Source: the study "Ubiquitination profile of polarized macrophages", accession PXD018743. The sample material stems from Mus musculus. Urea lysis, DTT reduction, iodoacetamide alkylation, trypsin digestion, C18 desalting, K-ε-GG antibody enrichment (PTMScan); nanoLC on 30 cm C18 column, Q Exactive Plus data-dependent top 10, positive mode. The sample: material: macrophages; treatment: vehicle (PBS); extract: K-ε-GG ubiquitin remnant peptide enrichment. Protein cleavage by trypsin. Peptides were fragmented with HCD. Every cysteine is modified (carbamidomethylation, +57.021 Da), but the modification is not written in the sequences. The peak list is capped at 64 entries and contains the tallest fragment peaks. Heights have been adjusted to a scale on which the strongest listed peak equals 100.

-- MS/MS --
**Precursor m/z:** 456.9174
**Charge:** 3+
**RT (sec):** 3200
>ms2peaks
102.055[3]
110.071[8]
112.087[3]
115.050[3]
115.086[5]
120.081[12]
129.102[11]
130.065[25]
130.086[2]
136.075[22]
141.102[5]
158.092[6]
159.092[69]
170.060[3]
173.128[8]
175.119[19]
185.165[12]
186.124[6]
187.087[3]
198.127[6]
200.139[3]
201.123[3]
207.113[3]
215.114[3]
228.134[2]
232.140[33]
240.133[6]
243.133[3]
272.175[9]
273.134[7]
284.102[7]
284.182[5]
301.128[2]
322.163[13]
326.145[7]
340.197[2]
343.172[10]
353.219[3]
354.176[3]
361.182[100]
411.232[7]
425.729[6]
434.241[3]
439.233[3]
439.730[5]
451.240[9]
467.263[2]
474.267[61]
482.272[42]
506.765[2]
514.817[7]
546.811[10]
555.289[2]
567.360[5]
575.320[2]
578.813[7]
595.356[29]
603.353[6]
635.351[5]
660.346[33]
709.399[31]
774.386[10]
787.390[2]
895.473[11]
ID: K(+114.04)PAAINWIEGR (prob. 99%)
Formula: C61H97N19O17 | Calculated mass: 1367.7310 Da | Precursor mass error: -0.4 ppm | Share of listed intensity explained: 71% | Protein match: 3-hydroxy-3-methylglutaryl-coenzyme A reductase (Hmgcr, Q01237) | Position in protein: 691-701 | Residues whose order the peaks leave open: K1-P2
Fragment ions:
361.182: y3
159.092: W immonium
474.267: y4
482.272: b4
232.140: y2
660.346: y5
709.399: b6
595.356: b5
175.119: y1
322.163: y5-NH3++
895.473: b7
774.386: y6
343.172: y3-H2O
451.240: precursor-NH3+++
411.232: b3
273.134: internal NW-CO
158.092: y1-NH3
240.133: internal PAA
439.730: b7-NH3++
567.360: a5
102.055: E immonium
215.114: y2-NH3
112.087: R-NH3 immonium
439.233: b7-H2O++
200.139: internal IN-CO
353.219: internal PAAI
243.133: internal IE
506.765: y9-NH3++
555.289: y10-NH3++
301.128: internal NW
228.134: internal IN
467.263: internal PAAIN
340.197: b2